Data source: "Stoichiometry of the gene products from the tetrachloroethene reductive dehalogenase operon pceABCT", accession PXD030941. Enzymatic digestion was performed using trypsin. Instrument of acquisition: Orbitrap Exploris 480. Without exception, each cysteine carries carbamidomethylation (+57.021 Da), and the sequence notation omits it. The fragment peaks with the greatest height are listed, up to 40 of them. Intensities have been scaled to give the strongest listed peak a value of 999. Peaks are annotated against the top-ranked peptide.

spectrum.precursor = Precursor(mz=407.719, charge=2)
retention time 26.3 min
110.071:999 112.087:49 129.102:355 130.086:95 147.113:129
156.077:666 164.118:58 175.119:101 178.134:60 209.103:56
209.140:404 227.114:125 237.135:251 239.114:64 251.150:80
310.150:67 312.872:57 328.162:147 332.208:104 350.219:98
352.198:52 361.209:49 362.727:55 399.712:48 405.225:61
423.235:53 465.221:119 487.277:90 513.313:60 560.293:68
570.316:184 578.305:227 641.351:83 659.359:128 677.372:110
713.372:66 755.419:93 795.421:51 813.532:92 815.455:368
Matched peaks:
156.077  y1
227.114  y2
328.162  y3
465.221  y4
578.305  y5
677.372  y6
237.135  b2
350.219  b3
487.277  b4
659.359  b6
209.103  y2-H2O
310.150  y3-H2O
560.293  y5-H2O
332.208  b3-H2O
570.316  b5-H2O
641.351  b6-H2O
209.140  a2
239.114  internal-HT
251.150  internal-LH
352.198  internal-LHT
423.235  internal-LHTA
110.071  H immonium
Best match: HVLHTAH 0.99
Formula: C36H55N13O9
Monoisotopic mass: 813.4246 Da
Bond coverage: 6 of 6
Observed mass: 813.423 Da
Peptide ends: one end was not made by the enzyme